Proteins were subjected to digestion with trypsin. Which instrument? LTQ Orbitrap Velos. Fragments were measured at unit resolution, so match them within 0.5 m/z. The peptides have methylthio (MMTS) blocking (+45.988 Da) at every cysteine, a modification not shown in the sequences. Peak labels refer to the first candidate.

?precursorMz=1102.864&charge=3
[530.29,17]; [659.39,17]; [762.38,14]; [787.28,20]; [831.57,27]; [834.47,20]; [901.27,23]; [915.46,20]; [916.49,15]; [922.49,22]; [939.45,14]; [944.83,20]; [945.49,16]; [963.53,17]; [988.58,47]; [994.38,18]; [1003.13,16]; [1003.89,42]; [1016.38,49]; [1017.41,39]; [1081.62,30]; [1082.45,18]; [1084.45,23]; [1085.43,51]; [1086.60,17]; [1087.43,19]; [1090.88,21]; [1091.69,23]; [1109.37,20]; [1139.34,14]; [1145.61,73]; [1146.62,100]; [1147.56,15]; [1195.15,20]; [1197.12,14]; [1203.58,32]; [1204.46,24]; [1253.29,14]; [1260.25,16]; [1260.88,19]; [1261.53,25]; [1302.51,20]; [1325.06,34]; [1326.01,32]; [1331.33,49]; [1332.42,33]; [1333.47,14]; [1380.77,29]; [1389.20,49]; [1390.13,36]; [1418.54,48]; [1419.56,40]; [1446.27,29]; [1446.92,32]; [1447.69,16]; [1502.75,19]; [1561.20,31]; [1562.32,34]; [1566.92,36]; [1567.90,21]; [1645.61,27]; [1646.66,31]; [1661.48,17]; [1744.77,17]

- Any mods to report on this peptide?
  No, nothing to report.

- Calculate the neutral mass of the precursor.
  3305.570 Da, found by subtracting 1.00728 from the m/z and multiplying the difference by 3.

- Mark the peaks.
  530.29 -> y4, 787.28 -> y6, 915.46 -> y7, 1016.38 -> y8, 1145.61 -> y9, 1331.33 -> y10, 1418.54 -> y11, 1645.61 -> y14, 1744.77 -> y15, 1139.34 -> y20 2+, 1203.58 -> y21 2+, 1261.53 -> y22 2+, 1446.92 -> y25 2+, 1561.20 -> y27 2+, 901.27 -> b8, 1302.51 -> b12, 1661.48 -> b15, 831.57 -> b15 2+, 944.83 -> b18 2+, 988.58 -> b19 2+, 1081.62 -> b20 2+, 1389.20 -> b25 2+, 1446.27 -> b26 2+, 1502.75 -> b27 2+, 1566.92 -> b28 2+, 659.39 -> y5 or b19 3+, 1003.13 -> y17 2+ or y26 3+, 1017.41 -> y8 M+1, 1332.42 -> y10 M+1, 1419.56 -> y11 M+1, 1646.66 -> y14 M+1

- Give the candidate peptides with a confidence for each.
  GKNDLEEDESGKLFVGGLSWETQQENLQR
Match probability: 99%
Lower-ranked matches: -